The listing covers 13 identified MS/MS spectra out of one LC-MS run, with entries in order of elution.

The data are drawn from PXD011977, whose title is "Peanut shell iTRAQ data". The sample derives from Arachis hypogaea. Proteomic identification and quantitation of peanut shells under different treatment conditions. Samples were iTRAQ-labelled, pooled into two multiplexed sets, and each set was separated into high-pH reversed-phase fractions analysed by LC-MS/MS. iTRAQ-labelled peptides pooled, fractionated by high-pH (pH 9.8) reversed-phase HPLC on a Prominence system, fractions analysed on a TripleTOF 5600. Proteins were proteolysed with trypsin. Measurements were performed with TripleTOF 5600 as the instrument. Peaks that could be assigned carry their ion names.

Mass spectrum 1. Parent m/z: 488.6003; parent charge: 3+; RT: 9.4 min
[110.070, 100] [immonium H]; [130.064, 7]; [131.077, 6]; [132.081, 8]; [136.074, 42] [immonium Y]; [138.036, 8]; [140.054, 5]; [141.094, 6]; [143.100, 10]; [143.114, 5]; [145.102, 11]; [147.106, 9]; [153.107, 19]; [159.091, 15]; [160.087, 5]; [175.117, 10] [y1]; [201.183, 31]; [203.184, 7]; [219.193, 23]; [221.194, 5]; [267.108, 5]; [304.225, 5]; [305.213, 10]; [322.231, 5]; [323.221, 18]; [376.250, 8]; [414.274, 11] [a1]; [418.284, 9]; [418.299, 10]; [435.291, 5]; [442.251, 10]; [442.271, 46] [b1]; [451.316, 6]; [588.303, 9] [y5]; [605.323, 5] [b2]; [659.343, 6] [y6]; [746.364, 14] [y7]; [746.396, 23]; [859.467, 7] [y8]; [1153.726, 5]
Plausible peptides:
#1 [iTRAQ8plex]-HYISAGLNER [confident]
Molecular formula: C57[13C]7H102N19[15N]O19; Calculated monoisotopic mass: 1462.7835 Da

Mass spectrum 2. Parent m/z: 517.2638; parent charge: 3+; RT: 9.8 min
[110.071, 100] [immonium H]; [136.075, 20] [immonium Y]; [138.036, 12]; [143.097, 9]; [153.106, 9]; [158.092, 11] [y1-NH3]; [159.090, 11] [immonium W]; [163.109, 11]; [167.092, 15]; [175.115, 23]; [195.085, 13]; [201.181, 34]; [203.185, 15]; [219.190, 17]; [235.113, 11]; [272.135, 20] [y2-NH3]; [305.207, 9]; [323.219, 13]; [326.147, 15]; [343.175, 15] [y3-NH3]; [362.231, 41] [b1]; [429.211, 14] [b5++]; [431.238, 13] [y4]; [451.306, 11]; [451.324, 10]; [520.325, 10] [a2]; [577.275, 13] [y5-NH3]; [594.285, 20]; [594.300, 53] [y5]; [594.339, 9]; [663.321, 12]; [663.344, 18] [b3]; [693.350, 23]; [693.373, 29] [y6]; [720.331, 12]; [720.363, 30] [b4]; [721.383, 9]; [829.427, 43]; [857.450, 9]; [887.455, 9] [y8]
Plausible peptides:
#1 [iTRAQ8plex]-GWDGHVYAANR [confident]
Molecular formula: C62[13C]7H100N21[15N]O19; Calculated monoisotopic mass: 1548.7740 Da; From protein: Delta(3)-Delta(2)-enoyl-CoA isomerase (Ahy_A04g017195, A0A445DA95)

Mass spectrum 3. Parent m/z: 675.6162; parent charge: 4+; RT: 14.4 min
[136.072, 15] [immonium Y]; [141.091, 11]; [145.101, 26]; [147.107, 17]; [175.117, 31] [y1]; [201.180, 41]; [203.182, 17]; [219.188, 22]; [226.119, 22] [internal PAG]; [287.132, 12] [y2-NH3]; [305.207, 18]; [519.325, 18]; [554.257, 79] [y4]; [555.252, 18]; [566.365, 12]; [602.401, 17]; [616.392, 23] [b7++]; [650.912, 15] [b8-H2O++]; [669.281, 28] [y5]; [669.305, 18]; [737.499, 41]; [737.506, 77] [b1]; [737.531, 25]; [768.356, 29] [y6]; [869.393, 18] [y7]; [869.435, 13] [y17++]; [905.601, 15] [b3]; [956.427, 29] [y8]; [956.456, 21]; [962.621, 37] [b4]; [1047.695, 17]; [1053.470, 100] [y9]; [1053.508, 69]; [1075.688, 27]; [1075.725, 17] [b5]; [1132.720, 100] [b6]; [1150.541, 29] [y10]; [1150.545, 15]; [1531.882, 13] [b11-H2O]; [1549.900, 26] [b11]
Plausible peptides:
#1 [iTRAQ8plex]-K[iTRAQ8plex]PAGLGVSSSGPPSTVDSYER [confident]
Molecular formula: C103[13C]14H191N31[15N]2O39; Calculated monoisotopic mass: 2698.4387 Da; From protein: Coatomer subunit gamma (Ahy_A03g016545, A0A445E3K4)

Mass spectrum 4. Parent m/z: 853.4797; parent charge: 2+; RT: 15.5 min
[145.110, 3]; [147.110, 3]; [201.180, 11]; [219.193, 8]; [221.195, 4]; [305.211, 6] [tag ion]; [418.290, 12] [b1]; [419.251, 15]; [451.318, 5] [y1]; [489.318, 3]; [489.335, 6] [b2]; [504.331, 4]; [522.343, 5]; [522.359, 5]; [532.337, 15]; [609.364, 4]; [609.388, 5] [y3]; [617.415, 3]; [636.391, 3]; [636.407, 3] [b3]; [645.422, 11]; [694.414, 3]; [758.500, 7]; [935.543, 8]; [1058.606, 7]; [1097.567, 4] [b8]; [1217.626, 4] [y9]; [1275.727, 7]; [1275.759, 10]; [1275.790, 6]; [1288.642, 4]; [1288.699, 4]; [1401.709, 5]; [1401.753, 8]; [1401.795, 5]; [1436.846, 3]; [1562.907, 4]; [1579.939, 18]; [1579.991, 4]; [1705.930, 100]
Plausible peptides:
#1 [iTRAQ8plex]-LAFTGSTDTGK[iTRAQ8plex] [probable]
Molecular formula: C61[13C]14H124N18[15N]2O24; Calculated monoisotopic mass: 1704.9508 Da

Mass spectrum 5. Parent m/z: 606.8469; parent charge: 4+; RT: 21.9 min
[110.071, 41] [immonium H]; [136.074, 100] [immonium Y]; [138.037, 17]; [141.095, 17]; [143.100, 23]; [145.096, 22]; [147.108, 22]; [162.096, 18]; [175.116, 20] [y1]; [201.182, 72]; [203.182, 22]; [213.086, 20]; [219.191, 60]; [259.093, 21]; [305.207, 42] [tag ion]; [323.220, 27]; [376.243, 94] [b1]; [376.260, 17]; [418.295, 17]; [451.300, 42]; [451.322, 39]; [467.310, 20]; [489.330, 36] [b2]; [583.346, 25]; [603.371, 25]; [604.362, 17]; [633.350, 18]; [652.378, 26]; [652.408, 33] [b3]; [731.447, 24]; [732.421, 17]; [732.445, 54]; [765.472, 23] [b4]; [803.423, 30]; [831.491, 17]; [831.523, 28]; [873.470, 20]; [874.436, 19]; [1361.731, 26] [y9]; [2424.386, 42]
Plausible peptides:
#1 [iTRAQ8plex]-ALYLAQVHLSDK[iTRAQ8plex]STNR [probable]
Molecular formula: C93[13C]14H178N30[15N]2O31; Calculated monoisotopic mass: 2423.3746 Da

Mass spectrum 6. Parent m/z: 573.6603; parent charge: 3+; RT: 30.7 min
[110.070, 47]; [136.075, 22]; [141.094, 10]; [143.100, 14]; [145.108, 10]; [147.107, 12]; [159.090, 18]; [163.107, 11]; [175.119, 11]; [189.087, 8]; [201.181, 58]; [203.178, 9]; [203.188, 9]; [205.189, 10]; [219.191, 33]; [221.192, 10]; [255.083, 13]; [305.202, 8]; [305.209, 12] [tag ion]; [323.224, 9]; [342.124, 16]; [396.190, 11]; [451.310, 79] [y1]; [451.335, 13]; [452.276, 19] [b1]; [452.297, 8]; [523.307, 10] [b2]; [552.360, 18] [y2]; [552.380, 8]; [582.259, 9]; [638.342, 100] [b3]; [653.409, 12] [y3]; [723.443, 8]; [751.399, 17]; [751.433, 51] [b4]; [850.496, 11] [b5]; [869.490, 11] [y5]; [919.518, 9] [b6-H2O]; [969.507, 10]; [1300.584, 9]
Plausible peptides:
#1 [iTRAQ8plex]-FADLVSETTK[iTRAQ8plex] [confident]
Molecular formula: C63[13C]14H127N17[15N]2O24; Calculated monoisotopic mass: 1717.9712 Da

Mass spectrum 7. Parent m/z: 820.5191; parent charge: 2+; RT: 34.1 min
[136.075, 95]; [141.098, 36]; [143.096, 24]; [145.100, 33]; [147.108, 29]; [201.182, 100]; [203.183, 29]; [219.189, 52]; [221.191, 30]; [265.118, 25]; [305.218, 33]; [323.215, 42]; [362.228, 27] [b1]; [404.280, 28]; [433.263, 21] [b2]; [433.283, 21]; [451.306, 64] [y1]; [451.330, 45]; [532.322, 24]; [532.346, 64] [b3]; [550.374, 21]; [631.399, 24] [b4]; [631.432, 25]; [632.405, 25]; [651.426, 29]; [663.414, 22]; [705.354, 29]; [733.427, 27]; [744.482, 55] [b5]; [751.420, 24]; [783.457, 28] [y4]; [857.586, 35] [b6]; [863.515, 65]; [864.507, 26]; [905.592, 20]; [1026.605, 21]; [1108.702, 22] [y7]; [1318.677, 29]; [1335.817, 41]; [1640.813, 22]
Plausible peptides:
#1 [iTRAQ8plex]-GAVVLIFANK[iTRAQ8plex] [confident]
Molecular formula: C63[13C]14H130N18[15N]2O18; Calculated monoisotopic mass: 1639.0282 Da

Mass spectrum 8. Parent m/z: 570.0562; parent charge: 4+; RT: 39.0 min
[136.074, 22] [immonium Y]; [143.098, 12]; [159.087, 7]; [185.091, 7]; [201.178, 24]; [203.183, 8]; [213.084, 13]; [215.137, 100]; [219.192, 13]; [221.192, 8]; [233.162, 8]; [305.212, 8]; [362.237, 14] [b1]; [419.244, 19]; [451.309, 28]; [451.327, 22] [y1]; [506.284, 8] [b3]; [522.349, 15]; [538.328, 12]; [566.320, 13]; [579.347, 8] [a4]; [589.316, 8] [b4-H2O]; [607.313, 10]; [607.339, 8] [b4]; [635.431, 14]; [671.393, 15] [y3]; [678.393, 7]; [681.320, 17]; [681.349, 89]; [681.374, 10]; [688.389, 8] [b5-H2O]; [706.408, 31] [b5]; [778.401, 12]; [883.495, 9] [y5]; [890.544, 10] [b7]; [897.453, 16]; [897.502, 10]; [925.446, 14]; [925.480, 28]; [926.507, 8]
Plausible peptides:
#1 [iTRAQ8plex]-GGSTVIAFIEDPDGYK[iTRAQ8plex] [probable]
Molecular formula: C89[13C]14H161N23[15N]2O32; Calculated monoisotopic mass: 2276.2150 Da; From protein: lactoylglutathione lyase (Ahy_A03g014445, A0A445DY22)

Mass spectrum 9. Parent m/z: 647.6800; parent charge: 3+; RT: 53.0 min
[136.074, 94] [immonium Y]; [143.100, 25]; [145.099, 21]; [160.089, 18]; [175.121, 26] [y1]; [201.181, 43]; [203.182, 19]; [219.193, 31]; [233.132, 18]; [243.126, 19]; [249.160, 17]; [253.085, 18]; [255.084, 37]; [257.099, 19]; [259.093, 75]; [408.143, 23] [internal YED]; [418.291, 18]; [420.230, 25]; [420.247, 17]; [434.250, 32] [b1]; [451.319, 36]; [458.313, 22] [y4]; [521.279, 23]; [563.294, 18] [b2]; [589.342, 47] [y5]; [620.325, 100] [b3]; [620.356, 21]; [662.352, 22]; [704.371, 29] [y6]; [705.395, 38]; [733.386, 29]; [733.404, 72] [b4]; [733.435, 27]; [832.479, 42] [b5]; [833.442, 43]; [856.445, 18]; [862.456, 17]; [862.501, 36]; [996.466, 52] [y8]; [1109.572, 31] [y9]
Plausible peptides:
#1 [iTRAQ8plex]-EEGLVLYEDMILGR [confident]
Molecular formula: C79[13C]7H141N20[15N]O27S; Calculated monoisotopic mass: 1940.0232 Da

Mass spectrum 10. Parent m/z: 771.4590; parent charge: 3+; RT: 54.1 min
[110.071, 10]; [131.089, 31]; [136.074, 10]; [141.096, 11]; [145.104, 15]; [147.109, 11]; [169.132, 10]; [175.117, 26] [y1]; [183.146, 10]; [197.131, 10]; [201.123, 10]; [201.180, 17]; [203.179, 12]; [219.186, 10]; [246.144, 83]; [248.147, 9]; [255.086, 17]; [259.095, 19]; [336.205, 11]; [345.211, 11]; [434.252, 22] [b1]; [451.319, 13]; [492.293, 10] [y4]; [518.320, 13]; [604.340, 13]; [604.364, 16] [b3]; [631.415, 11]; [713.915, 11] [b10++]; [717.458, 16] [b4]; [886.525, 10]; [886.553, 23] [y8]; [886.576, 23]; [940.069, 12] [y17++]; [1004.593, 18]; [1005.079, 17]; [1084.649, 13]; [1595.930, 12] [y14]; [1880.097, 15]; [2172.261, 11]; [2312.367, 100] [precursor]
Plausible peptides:
#1 [iTRAQ8plex]-ELGLPVREEVPILAFIGR [probable]
Molecular formula: C100[13C]7H178N27[15N]O28; Calculated monoisotopic mass: 2311.3571 Da

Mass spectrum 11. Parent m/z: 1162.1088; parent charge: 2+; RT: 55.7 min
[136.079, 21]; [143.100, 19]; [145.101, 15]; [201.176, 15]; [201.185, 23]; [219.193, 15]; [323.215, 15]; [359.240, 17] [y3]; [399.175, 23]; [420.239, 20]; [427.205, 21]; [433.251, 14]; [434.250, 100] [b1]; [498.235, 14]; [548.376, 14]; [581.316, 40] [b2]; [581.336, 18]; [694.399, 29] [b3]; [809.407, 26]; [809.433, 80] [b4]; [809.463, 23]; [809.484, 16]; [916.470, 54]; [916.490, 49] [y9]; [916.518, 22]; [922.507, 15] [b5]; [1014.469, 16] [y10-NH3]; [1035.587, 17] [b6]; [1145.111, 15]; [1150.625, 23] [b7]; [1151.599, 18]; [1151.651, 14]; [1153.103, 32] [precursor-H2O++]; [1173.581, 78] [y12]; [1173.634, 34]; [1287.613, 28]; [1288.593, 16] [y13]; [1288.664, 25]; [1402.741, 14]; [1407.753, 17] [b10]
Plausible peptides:
#1 [iTRAQ8plex]-EFLDLIDAADATAQGEIAR [confident]
Molecular formula: C94[13C]7H163N26[15N]O35; Calculated monoisotopic mass: 2322.2010 Da

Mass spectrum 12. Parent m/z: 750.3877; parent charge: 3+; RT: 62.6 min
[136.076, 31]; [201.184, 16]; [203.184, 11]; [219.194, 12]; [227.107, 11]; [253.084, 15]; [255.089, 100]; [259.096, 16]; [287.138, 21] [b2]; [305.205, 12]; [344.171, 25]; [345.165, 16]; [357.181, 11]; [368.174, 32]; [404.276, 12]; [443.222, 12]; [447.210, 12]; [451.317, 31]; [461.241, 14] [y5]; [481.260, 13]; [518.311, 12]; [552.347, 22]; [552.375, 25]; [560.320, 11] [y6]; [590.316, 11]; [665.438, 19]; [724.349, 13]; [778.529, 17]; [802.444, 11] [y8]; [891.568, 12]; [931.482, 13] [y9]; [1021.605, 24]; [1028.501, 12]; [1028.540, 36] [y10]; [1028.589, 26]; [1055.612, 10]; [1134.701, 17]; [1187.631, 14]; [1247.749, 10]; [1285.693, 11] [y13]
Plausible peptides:
#1 [Acetyl]-MLGVFSSSIVSAPEELVAAGSR [probable]
Molecular formula: C98H161N25O33S; Calculated monoisotopic mass: 2248.1409 Da

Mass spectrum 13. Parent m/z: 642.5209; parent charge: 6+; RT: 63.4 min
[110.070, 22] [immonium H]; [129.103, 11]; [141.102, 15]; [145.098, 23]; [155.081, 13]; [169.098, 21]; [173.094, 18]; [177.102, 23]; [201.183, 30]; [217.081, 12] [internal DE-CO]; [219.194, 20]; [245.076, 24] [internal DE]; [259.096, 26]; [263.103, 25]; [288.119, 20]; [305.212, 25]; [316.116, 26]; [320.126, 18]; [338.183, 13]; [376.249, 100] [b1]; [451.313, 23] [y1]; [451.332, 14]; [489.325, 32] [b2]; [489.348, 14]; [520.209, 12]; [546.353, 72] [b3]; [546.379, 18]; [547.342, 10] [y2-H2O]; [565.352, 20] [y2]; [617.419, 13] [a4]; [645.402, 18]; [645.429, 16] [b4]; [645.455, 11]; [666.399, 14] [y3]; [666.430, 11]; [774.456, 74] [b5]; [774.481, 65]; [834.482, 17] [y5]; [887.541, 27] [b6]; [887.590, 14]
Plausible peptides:
#1 [iTRAQ8plex]-AIGVELVGFDEAIATADFISLHMPLTPATNK[iTRAQ8plex] [probable]
Molecular formula: C161[13C]14H281N41[15N]2O51S; Calculated monoisotopic mass: 3849.0848 Da